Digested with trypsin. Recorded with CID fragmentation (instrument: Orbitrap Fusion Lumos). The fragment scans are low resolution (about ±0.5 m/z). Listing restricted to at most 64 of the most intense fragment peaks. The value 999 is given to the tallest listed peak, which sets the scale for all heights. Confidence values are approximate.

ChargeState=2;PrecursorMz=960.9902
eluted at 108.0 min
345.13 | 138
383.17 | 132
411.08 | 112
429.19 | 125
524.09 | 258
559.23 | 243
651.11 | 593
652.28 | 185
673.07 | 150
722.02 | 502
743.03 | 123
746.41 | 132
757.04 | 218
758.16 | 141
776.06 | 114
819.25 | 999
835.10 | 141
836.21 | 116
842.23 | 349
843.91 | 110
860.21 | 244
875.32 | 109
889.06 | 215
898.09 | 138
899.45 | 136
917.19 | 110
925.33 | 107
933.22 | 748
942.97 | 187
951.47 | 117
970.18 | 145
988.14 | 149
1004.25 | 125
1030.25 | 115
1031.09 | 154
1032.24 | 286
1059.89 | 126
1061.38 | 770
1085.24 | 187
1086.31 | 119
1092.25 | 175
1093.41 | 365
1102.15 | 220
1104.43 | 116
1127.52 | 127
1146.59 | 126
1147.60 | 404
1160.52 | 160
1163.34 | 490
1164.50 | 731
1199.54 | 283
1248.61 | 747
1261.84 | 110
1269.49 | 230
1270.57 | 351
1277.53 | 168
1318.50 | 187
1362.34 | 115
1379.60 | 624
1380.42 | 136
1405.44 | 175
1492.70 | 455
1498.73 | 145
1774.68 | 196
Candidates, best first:
- EEGIIMTDVNPYTLGIR	very high
Modifications: none; Monoisotopic mass: 1919.9663 Da; Matched intensity: 46%; Stretches of unproven order: E1-I4, T13-L14, G15-R17
Marked peaks:
345.13  y3
559.23  y5
722.02  y6
819.25  y7
933.22  y8
1032.24  y9
1147.60  y10
1248.61  y11
1379.60  y12
1492.70  y13
429.19  b4
673.07  b6
889.06  b8
988.14  b9
1199.54  b11
1362.34  b12
1774.68  y16-NH3
411.08  b4-H2O
524.09  b5-H2O
970.18  b9-H2O
1085.24  b10-NH3
1086.31  b10-NH3 isotope
1380.42  y12 isotope